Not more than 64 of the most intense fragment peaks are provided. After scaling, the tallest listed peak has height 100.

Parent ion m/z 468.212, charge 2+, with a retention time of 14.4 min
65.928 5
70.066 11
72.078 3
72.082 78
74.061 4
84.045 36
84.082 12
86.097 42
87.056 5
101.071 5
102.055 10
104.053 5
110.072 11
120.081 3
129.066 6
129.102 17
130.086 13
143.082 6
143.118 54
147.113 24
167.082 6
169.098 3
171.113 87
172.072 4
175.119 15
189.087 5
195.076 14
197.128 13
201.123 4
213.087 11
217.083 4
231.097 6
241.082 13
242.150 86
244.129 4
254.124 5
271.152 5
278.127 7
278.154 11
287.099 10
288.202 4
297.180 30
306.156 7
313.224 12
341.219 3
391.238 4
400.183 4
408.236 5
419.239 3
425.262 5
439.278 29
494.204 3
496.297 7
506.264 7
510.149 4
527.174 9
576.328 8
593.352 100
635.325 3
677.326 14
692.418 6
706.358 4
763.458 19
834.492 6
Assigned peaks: imm(E-H2O) = 84.045, imm(K-NH3) = 84.082, imm(L/I) = 86.097, imm(N) = 87.056, a(1) = 102.055, imm(M) = 104.053, y(1)-H2O = 129.102, y(1)-NH3 = 130.086, y(1) = 147.113, a(2) = 231.097, b(2)-H2O = 241.082, y(2) = 278.154, y(3) = 391.238, y(4) = 506.264, b(5)-H2O = 527.174, y(6) = 677.326
Top hit: EEGNDLMK [99%]
Chemical formula: C37H62N10O16S; Share of listed intensity explained: 24%; Backbone bonds with an ion: 5 of 7; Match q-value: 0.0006; Residues the ladder does not order: G3-N4

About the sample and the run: The proteins underwent trypsin digestion. For these spectra the fragmentation method was HCD.